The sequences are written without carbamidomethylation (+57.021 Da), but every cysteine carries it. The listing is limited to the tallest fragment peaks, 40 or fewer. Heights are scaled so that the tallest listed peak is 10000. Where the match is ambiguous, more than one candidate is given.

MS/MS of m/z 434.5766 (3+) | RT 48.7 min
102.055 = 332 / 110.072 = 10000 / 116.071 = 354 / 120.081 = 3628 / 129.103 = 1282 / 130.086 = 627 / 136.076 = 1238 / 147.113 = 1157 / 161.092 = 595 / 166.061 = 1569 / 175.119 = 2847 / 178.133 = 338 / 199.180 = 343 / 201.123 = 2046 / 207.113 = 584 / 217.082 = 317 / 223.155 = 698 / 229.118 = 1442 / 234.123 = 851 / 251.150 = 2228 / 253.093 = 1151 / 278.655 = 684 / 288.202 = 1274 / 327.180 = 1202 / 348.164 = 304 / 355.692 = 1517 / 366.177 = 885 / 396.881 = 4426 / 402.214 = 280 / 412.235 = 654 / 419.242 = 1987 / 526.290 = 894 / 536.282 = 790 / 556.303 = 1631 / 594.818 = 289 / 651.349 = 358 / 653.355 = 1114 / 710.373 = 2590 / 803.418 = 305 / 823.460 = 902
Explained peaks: 110.072 = imm H, 175.119 = y1, 201.123 = int(DL-CO), 223.155 = a2, 229.118 = int(DL), 251.150 = b2, 253.093 = int(HD), 278.655 = y4++, 288.202 = y2, 327.180 = y5++, 348.164 = b3-H2O, 355.692 = y6++, 366.177 = b3, 396.881 = y10+++, 402.214 = y3-NH3, 412.235 = y7++, 419.242 = y3, 526.290 = y9++, 556.303 = y4, 594.818 = y10++, 653.355 = y5, 710.373 = y6, 823.460 = y7
Assignment: LHDLLGPHMLR
Chance of being right: 99%
Molecular formula: C58H96N18O14S | Theoretical neutral mass: 1300.7074 Da | Precursor mass error: +0.4 ppm | Explained intensity: 74% | Bonds covered: 10 of 10 | Neutral mass: 1300.708 Da

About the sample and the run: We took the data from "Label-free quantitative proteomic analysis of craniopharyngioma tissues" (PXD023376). The sample originates from Homo sapiens. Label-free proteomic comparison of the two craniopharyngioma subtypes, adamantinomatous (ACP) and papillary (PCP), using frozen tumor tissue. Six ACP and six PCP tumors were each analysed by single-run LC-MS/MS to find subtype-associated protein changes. Recorded for this sample: material: tumor tissue; clinical group: adamantinomatous craniopharyngioma. The peptides result from digestion with trypsin. Spectra were recorded on Q Exactive Plus using HCD fragmentation.